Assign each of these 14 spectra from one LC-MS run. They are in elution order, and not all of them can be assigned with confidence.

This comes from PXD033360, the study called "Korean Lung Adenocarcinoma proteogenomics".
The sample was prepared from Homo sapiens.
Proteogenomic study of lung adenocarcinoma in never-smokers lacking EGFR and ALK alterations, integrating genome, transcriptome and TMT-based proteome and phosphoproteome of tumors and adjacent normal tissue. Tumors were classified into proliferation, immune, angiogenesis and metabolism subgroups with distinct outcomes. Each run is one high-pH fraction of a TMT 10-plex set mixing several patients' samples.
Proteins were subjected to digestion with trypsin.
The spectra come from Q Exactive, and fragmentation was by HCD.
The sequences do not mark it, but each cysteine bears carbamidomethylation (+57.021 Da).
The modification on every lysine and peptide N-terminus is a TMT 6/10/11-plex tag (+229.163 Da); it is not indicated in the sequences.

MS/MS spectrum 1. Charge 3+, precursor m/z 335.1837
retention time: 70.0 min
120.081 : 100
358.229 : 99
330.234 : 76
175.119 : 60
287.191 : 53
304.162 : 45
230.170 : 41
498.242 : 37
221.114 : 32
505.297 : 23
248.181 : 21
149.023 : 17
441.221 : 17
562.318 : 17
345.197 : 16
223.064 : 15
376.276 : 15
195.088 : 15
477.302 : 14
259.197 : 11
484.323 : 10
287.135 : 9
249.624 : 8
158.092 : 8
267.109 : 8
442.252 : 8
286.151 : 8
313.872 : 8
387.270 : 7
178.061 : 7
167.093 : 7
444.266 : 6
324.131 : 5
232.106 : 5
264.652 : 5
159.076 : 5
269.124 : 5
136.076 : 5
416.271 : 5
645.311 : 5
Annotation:
  120.081 imm F
  158.092 y1-NH3
  167.093 int(GH-CO)
  175.119 y1
  195.088 int(GH)
  221.114 y3^2
  230.170 tag ion
  249.624 y4^2
  259.197 a1
  267.109 int(HE)
  286.151 y2-H2O
  287.135 y2-NH3
  287.191 b1
  304.162 y2
  324.131 int(GHE)
  330.234 a2
  358.229 b2
  441.221 y3
  477.302 a3
  498.242 y4
  505.297 b3
  562.318 b4
  645.311 y5
Candidates, best first:
1. GAFGHER picked at isotope +1 99%
Cleavages seen: 6 of 6 | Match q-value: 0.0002 | Source protein: Thymidylate kinase (DTYMK, P23919) | Location: 144-150

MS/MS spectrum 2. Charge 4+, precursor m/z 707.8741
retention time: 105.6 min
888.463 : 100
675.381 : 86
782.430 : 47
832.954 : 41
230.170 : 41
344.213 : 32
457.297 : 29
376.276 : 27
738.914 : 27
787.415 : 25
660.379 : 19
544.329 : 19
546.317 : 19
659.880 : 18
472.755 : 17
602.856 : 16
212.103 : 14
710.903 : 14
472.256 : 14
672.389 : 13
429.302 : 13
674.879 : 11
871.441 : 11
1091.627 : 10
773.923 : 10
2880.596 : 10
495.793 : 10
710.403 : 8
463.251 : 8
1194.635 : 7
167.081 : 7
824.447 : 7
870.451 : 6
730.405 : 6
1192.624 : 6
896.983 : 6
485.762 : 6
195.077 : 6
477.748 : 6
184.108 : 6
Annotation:
  230.170 tag ion
  344.213 b1
  376.276 y1
  429.302 a2
  457.297 b2
  495.793 y6^2
  544.329 b3
  546.317 y7^2
  602.856 y8^2
  659.880 y9^2
  660.379 y9^2 13C
  672.389 b4
  710.403 y10^2
  710.903 y10^2 13C
  730.405 y11-NH3^2
  738.914 y11^2
  773.923 y12-NH3^2
  782.430 y12^2
  787.415 b5
  824.447 y13-NH3^2
  832.954 y13^2
  870.451 b6-CH4SO
  888.463 y14-NH3^2
  896.983 y14^2
  1091.627 y7
Candidates, best first:
1. NISQDM[+15.9949]TQTSGTNLTSEELRK picked at isotope +1 50%
2. NISQDTM[+15.9949]QTSGTNLTSEELRK picked at isotope +1 40%

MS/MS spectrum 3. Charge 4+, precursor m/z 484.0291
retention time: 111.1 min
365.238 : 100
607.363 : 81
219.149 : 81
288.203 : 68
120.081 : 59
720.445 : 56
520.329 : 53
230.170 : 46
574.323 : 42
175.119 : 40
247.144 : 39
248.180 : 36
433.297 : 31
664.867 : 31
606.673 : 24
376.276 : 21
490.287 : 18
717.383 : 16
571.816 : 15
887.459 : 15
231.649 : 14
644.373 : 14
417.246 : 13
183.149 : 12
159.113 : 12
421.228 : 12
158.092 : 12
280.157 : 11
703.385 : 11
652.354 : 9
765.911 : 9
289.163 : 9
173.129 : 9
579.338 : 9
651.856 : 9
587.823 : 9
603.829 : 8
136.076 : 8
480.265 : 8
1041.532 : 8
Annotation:
  136.076 imm Y
  158.092 y1-NH3
  175.119 y1
  230.170 tag ion
  288.203 y2
  417.246 y3
  571.816 y9^2
  644.373 y5
  664.867 y11^2
  887.459 y7
Candidates, best first:
1. LPYSVVRNEQVEIR picked at isotope +2 99%
Cleavages seen: 7 of 13 | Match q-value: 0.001

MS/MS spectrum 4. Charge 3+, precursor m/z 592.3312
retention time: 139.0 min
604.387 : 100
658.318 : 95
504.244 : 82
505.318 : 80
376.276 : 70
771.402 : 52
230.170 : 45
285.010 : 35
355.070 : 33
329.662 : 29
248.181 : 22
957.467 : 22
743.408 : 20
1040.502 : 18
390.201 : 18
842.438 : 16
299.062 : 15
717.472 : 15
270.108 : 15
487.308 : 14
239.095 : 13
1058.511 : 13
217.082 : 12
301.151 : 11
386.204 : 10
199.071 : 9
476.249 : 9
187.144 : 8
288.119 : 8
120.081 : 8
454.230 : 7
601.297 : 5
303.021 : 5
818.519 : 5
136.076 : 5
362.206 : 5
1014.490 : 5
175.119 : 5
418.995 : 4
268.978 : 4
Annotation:
  199.071 int(DT-H2O)
  217.082 int(DT)
  230.170 tag ion
  270.108 int(ADT-H2O)
  288.119 int(ADT)
  362.206 a1
  376.276 y1
  390.201 b1
  454.230 int(PGLAD)
  476.249 a2
  487.308 y2-H2O
  504.244 b2
  505.318 y2
  601.297 b3
  604.387 y3
  658.318 b4
  717.472 y4
  743.408 a5
  771.402 b5
  818.519 y5
  842.438 b6
  957.467 b7
  1040.502 b8-H2O
  1058.511 b8
Candidates, best first:
1. CNPGLADTIVEK 99%
Cleavages seen: 11 of 11 | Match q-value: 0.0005 | Source protein: Glycogen phosphorylase, brain form (PYGB, P11216) | Location: 496-507

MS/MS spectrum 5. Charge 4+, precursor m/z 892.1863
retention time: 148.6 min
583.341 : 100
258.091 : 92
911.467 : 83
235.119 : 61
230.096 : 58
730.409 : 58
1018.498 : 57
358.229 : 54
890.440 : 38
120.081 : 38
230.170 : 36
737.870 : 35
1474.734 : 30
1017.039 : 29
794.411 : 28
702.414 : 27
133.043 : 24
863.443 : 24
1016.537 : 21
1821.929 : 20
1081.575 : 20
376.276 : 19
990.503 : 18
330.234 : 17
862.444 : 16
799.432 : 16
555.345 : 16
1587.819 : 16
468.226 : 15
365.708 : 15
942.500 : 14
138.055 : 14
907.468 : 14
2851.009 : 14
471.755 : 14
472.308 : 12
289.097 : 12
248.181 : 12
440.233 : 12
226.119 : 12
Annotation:
  120.081 imm F
  133.043 imm C(cam)
  226.119 int(PQ)
  230.096 int(PC-CO)
  230.170 tag ion
  235.119 int(PH)
  258.091 int(PC)
  289.097 int(CQ)
  330.234 a2
  358.229 b2
  376.276 y1
  468.226 int(PCPL)
  471.755 y5^2
  555.345 a4
  583.341 b4
  702.414 a5
  730.409 b5
  737.870 y10^2
  794.411 y11^2
  862.444 a6
  863.443 a6 13C
  890.440 b6
  911.467 y13^2
  942.500 y5
  990.503 a7
  1016.537 y15^2
  1017.039 y15^2 13C
  1018.498 b7
  1474.734 y10
  1587.819 y11
  1821.929 y13
Candidates, best first:
1. GAPQFCQPCPCPLPHLANFAESCYRK picked at isotope +2 90%
Cleavages seen: 11 of 25 | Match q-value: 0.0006 | Source protein: Laminin subunit alpha-4 (LAMA4, Q16363) | Location: 124-149

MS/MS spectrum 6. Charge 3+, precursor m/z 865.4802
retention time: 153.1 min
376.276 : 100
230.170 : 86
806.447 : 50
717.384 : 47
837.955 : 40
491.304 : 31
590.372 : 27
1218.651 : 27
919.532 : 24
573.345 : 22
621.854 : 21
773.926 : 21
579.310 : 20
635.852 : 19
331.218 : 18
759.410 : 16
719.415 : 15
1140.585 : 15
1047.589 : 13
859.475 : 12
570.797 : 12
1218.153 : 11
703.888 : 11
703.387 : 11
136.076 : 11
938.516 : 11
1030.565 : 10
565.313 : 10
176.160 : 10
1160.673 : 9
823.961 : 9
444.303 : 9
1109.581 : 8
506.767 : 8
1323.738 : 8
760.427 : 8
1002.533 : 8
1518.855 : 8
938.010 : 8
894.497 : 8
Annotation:
  136.076 imm Y
  230.170 tag ion
  331.218 b1
  376.276 y1
  444.303 b2
  491.304 y2
  506.767 b7-NH3^2
  570.797 b8-NH3^2
  573.345 b3
  579.310 b8^2
  590.372 y3
  635.852 b9^2
  717.384 b10^2
  719.415 y4
  759.410 b5
  773.926 b11^2
  806.447 y5
  837.955 b12^2
  859.475 prec-NH3^3
  894.497 b13^2
  919.532 y6
  938.010 b14^2
  938.516 b14^2 13C
  1002.533 b15^2
  1030.565 y7-NH3
  1047.589 y7
  1109.581 b17^2
  1140.585 b8-NH3
  1160.673 y8
  1323.738 y9
Candidates, best first:
1. TLEGERNQIYIQLSEVDK picked at isotope +1 99%
Cleavages seen: 14 of 17 | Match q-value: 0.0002

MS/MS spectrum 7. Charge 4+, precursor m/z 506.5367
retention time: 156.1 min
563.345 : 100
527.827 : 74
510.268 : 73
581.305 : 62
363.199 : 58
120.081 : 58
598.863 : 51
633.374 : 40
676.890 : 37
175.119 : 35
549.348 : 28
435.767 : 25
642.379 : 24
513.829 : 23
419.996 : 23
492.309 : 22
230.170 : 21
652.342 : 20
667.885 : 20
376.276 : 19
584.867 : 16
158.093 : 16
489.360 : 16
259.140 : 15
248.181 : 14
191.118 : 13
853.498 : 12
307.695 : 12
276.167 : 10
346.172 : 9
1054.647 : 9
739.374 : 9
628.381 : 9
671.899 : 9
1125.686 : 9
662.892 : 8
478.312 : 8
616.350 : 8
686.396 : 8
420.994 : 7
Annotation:
  120.081 imm F
  158.093 y1-NH3
  175.119 y1
  230.170 tag ion
  259.140 y2-NH3
  276.167 y2
  346.172 y3-NH3
  363.199 y3
  435.767 b5^2
  492.309 b6^2
  510.268 y4
  527.827 b7^2
  563.345 b8^2
  581.305 y5
  598.863 b9^2
  633.374 b10-H2O^2
  642.379 b10^2
  652.342 y6
  676.890 b11-H2O^2
  739.374 y7
  853.498 b5-NH3
  1054.647 b7
  1125.686 b8
Candidates, best first:
1. LLREELAAASSAAFSTR picked at isotope +1 99%
Cleavages seen: 12 of 16 | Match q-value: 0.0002 | Source protein: Serine/threonine-protein kinase N1 (PKN1, Q16512) | Location: 287-303

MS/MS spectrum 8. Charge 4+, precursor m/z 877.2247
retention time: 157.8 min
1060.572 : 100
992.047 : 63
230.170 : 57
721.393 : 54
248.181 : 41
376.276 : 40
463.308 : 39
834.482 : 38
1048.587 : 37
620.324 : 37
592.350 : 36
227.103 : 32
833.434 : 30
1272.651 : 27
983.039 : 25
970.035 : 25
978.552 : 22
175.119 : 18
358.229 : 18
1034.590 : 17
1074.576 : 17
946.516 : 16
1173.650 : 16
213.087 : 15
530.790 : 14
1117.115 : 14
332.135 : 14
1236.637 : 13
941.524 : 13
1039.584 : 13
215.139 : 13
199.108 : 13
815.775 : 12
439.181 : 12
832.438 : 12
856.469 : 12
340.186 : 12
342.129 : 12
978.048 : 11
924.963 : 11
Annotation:
  199.108 int(PE-CO)
  213.087 int(PD)
  215.139 int(TI)
  227.103 int(PE)
  230.170 tag ion
  340.186 int(PEI)
  342.129 int(DPE)
  358.229 b1
  376.276 y1
  439.181 int(PDPE)
  463.308 y2
  530.790 y7^2
  592.350 y3
  620.324 b3
  721.393 y4
  815.775 b20^3
  833.434 b5
  834.482 y5
  856.469 b13^2
  941.524 b15^2
  946.516 b6
  983.039 b16-H2O^2
  992.047 b16^2
  1039.584 b17-H2O^2
  1048.587 b17^2
  1060.572 y7
  1074.576 b7
  1117.115 b18^2
  1173.650 b8
  1272.651 y9
Candidates, best first:
1. QFDVNLQVPDRAVLGTIHPDPEIEESK picked at isotope +1 99%
Cleavages seen: 17 of 26 | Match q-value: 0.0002 | Source protein: Transport and Golgi organization protein 1 homolog (MIA3, Q5JRA6) | Location: 753-779

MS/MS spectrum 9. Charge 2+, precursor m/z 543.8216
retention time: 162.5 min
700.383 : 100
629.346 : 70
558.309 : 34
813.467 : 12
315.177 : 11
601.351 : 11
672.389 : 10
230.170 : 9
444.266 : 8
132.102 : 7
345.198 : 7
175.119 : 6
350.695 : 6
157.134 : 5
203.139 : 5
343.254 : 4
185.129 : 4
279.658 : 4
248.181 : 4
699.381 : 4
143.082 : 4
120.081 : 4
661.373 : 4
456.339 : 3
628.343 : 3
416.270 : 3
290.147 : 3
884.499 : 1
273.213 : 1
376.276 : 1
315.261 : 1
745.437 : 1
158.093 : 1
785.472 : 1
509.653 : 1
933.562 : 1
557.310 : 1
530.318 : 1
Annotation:
  132.102 y1
  143.082 int(AA)
  185.129 y2-H2O
  203.139 y2
  230.170 tag ion
  345.198 b1
  416.270 a2
  444.266 b2
  530.318 a3
  558.309 b3
  601.351 a4
  629.346 b4
  672.389 a5
  700.383 b5
  785.472 a6
  813.467 b6
  884.499 b7
Candidates, best first:
1. DVNAAIAAI 99%
Cleavages seen: 8 of 8 | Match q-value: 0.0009 | Source protein: Tubulin alpha-4A chain (TUBA4A, P68366) | Location: 327-335

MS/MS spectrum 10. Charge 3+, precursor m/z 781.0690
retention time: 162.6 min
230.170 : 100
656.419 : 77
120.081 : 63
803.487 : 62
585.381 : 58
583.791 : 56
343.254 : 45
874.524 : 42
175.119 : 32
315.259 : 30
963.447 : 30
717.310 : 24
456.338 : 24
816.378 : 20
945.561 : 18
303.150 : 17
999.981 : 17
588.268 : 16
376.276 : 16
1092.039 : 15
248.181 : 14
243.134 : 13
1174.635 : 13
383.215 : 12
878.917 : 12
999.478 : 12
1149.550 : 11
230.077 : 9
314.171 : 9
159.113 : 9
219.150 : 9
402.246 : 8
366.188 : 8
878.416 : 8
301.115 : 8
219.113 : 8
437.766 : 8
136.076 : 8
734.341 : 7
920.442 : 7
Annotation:
  120.081 imm F
  175.119 y1
  219.113 int(AF)
  230.077 int(ND)
  230.170 tag ion
  243.134 int(LE)
  301.115 int(AND)
  303.150 y4^2
  314.171 int(LEA)
  315.259 a1
  343.254 b1
  456.338 b2
  583.791 y9^2
  585.381 b3
  588.268 y4-NH3
  656.419 b4
  717.310 y5-NH3
  734.341 y5
  803.487 b5
  816.378 y6-NH3
  874.524 b6
  878.416 y15^2
  878.917 y15^2 13C
  945.561 b7
  963.447 y7-NH3
  999.478 y17^2
  999.981 y17^2 13C
  1149.550 y9-NH3
  1174.635 b9
Candidates, best first:
1. ILEAFAANDSVFVENCRR picked at isotope +1 99%
Cleavages seen: 11 of 17 | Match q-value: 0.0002 | Source protein: Phosphatidylinositol 3,4,5-trisphosphate-dependent Rac exchanger 1 protein (PREX1, Q8TCU6) | Location: 886-903

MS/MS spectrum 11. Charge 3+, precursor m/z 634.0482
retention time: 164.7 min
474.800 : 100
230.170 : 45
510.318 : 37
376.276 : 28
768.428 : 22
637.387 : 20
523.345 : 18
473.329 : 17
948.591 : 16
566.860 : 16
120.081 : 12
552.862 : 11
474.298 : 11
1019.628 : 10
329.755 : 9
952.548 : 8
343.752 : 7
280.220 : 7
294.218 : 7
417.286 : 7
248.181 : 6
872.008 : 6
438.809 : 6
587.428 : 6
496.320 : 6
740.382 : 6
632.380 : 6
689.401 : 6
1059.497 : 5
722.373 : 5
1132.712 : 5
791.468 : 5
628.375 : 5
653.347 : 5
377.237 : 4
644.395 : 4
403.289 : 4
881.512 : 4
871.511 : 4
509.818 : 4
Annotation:
  120.081 imm F
  230.170 tag ion
  294.218 b1^2
  343.752 b2^2
  376.276 y1
  417.286 b3^2
  474.800 b4^2
  510.318 b5^2
  523.345 y2
  566.860 b6^2
  587.428 b1
  628.375 prec-NH3^3
  632.380 b7^2
  637.387 y3
  689.401 b8^2
  768.428 y4
  881.512 y5
  948.591 b4
  952.548 y6
  1019.628 b5
  1132.712 b6
Candidates, best first:
1. KVFDAIMNFK 99%
Cleavages seen: 9 of 9 | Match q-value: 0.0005 | Source protein: Elongation factor 2 (EEF2, P13639) | Location: 299-308

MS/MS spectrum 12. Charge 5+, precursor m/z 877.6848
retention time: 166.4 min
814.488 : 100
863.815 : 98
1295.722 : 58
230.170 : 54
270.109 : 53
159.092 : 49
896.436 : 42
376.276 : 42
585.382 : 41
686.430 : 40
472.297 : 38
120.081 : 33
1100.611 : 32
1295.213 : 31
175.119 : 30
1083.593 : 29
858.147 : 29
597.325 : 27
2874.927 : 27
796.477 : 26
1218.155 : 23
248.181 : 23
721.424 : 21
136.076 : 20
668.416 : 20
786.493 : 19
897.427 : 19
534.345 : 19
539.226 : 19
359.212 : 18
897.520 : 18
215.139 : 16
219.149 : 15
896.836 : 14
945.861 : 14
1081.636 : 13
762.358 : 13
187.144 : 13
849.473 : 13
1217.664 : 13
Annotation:
  120.081 imm F
  159.092 imm W
  175.119 y1
  230.170 tag ion
  270.109 int(PGD)
  359.212 b1
  472.297 b2
  585.382 b3
  668.416 b4-H2O
  686.430 b4
  786.493 a5
  796.477 b5-H2O
  814.488 b5
  1083.593 b8
Candidates, best first:
1. ELLTQPGDWTLFVPTNDAFKGM[+15.9949]TSEEKEILIR picked at isotope +2 40%
2. ELLTQPGDW[+15.9949]TLFVPTNDAFKGMTSEEKEILIR picked at isotope +2 5%
3. ELLTQPGDWTLFVP[+15.9949]TNDAFKGMTSEEKEILIR picked at isotope +2 5%
4. something else 50%

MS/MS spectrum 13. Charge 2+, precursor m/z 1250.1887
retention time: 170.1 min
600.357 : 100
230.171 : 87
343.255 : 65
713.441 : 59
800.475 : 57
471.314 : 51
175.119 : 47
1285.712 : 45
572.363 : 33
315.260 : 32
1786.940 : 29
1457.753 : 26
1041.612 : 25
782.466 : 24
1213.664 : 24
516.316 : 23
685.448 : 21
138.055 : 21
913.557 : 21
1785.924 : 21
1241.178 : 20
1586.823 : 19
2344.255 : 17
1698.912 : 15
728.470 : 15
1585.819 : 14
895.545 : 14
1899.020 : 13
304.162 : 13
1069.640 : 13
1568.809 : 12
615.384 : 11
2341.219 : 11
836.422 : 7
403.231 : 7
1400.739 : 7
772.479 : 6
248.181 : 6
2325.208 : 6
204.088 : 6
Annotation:
  175.119 y1
  230.171 tag ion
  304.162 y2
  315.260 a1
  343.255 b1
  403.231 y3
  471.314 b2
  516.316 y4
  572.363 a3
  600.357 b3
  615.384 y5
  685.448 a4
  713.441 b4
  728.470 y6
  772.479 a5
  782.466 b5-H2O
  800.475 b5
  895.545 b6-H2O
  913.557 b6
  1041.612 b7
  1069.640 y9
  1213.664 b9
  1241.178 prec-NH3^2
  1285.712 y11
  1400.739 y12
  1457.753 y13
  1585.819 y14
  1586.823 y14 13C
  1698.912 y15
  1785.924 y16
  1786.940 y16 13C
  1899.020 y17
Candidates, best first:
1. LQELSIQGDSENQVLVLVER picked at isotope +1 99%
Cleavages seen: 16 of 19 | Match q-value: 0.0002 | Source protein: Arf-GAP with Rho-GAP domain, ANK repeat and PH domain-containing protein 1 (ARAP1, Q96P48) | Location: 909-928

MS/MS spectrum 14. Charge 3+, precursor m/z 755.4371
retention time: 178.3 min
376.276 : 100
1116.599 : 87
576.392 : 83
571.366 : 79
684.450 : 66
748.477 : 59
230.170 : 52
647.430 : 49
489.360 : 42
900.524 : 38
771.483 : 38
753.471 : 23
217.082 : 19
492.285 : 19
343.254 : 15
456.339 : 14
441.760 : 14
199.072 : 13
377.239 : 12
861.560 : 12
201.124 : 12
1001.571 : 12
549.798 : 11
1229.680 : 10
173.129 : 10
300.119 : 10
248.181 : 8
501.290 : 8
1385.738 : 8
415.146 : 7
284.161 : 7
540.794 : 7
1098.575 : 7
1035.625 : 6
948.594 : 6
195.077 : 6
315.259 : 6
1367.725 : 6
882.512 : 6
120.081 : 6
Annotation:
  173.129 int(IS-CO)
  199.072 int(SE-H2O)
  201.124 int(IS)
  217.082 int(SE)
  230.170 tag ion
  315.259 a1
  343.254 b1
  376.276 y1
  456.339 b2
  489.360 y2
  571.366 b3
  576.392 y3
  647.430 y4
  684.450 b4
  748.477 y5
  753.471 b5-H2O
  771.483 b5
  861.560 y6
  882.512 b6-H2O
  900.524 b6
  948.594 y7
  1001.571 b7
  1035.625 y8
  1116.599 b8
  1229.680 b9
  1385.738 b11-H2O
Candidates, best first:
1. LLDISETDLSSLTASIK 99%
Cleavages seen: 16 of 16 | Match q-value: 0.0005 | Source protein: Filamin-B (FLNB, O75369) | Location: 1927-1943